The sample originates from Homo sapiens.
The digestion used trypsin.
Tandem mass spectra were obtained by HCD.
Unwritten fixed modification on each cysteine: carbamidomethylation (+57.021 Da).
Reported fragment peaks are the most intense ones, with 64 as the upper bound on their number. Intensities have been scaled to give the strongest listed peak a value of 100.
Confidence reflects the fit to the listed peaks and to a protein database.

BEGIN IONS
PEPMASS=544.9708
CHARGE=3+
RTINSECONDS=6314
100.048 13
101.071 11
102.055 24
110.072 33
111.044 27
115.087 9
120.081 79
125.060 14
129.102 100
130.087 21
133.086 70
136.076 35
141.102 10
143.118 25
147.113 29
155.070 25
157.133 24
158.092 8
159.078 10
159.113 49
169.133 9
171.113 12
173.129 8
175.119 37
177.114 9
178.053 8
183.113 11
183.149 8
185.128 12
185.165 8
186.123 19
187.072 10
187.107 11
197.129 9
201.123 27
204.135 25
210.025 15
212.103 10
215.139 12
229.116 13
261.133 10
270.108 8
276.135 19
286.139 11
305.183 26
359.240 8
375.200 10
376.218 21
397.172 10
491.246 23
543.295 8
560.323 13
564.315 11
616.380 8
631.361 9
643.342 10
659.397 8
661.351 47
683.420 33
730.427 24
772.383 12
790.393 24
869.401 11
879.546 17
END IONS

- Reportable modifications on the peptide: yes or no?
  None.

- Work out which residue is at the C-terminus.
  K (lysine).

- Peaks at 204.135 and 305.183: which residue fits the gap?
  The separation is 101.048, consistent with threonine (T) at residue mass 101.048.

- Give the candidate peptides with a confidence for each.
  GKFQVVAIEGLDATGK (very high)

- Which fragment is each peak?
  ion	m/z
Q immonium	101.071
E immonium	102.055
F immonium	120.081
y1-H2O	129.102
y1-NH3	130.087
y1	147.113
b3-H2O^2	158.092
b2	186.123
y2-NH3	187.107
y2	204.135
int(GLD)	286.139
y3	305.183
int(FQV)	375.200
y4	376.218
y5	491.246
b5-NH3	543.295
b5	560.323
y7-H2O	643.342
y7	661.351
b7	730.427
y8-H2O	772.383
y8	790.393

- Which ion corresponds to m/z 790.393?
  The ion at m/z 790.393 is y8, corresponding to the last 8 residues (EGLDATGK), charge 1+.

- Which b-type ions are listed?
  b2, b5 and b7.